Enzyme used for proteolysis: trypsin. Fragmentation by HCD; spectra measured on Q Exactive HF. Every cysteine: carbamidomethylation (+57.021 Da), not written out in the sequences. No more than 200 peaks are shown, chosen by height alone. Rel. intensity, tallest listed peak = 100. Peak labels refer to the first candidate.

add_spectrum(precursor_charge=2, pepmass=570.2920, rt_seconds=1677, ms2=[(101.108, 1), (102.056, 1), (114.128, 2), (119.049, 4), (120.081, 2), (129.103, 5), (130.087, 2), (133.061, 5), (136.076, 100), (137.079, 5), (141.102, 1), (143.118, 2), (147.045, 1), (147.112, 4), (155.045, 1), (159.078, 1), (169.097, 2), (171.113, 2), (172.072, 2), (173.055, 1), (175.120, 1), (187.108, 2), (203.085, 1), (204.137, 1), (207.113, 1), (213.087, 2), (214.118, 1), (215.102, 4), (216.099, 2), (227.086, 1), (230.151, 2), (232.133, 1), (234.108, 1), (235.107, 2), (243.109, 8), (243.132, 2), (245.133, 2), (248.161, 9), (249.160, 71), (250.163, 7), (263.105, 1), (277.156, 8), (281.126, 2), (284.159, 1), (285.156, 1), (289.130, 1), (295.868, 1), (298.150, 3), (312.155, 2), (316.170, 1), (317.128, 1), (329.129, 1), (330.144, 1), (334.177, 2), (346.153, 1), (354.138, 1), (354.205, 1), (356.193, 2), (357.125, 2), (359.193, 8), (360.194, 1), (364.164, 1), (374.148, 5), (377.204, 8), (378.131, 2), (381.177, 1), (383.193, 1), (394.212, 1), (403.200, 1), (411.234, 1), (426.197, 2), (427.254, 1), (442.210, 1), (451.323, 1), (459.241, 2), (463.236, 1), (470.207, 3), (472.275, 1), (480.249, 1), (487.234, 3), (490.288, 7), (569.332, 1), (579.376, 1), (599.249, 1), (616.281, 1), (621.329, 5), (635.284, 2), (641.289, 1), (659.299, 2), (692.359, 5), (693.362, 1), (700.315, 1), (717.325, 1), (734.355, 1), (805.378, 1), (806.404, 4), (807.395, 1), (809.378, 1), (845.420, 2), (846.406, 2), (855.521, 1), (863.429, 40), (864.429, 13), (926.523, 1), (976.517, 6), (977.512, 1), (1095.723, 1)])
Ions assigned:
147.11  y1
248.16  y2
377.20  y3
490.29  y4
621.33  y5
692.36  y6
806.40  y7
863.43  y8
976.52  y9
277.16  b2
334.18  b3
129.10  y1-18
130.09  y1-17
230.15  y2-18
359.19  y3-18
472.28  y4-18
845.42  y8-18
846.41  y8-17
480.25  y9-17^2+
249.16  a2
143.12  int. IG-28
171.11  int. IG
172.07  int. GN
203.09  int. AM
243.11  int. GNA
243.13  int. IE
245.13  int. MI
285.16  int. IGN
316.17  int. AMI
317.13  int. NAM
356.19  int. IGNA
374.15  int. GNAM
101.11  imm K
102.06  imm E
136.08  imm Y
137.08  imm Y 13C
250.16  a2 13C
360.19  y3-18 13C
693.36  y6 13C
864.43  y8 13C
977.51  y9 13C
First choice: YIGNAMIETK (0.99)
Chemical formula: C50H82N12O16S | Calculated mass: 1138.5692 Da | Intensity explained: 78% | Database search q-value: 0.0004 | Precursor neutral mass: 1138.569 Da | Residues the ladder does not order: none